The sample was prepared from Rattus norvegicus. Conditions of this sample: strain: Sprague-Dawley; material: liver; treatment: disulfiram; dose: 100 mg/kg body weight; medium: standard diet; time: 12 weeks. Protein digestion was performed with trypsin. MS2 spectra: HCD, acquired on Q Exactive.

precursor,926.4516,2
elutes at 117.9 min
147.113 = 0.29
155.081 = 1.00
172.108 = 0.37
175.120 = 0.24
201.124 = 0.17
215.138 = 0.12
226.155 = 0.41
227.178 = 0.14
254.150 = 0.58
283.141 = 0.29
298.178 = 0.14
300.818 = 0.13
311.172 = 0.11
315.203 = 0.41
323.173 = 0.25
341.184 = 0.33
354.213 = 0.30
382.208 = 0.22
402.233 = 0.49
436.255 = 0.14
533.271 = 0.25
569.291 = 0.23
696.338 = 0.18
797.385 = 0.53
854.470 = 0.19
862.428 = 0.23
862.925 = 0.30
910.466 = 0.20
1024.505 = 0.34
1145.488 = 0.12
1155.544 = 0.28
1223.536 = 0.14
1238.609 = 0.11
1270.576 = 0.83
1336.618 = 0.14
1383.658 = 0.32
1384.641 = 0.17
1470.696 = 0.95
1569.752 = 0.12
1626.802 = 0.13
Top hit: GAPGVSIDMNITYMSPAK (prob. 99%)
Modifications: none
Formula: C80H130N20O26S2
Mass error: -1.1 ppm
Explained intensity: 78%
Cleavages seen: 15 of 17
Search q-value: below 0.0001
Peaks accounted for: 147.11 [y1] | 155.08 [int(PG)] | 201.12 [y2-NH3] | 215.14 [int(IT)] | 254.15 [int(PGV)] | 283.14 [b4] | 298.18 [y3-NH3] | 315.20 [y3] | 341.18 [int(PGVS)] | 354.21 [a5] | 382.21 [b5] | 402.23 [y4] | 533.27 [y5] | 569.29 [int(PGVSID)] | 696.34 [y6] | 797.39 [y7] | 862.43 [y16(2+)] | 862.93 [y16(2+) 13C] | 910.47 [y8] | 1024.51 [y9] | 1155.54 [y10] | 1270.58 [y11] | 1383.66 [y12] | 1470.70 [y13] | 1569.75 [y14] | 1626.80 [y15]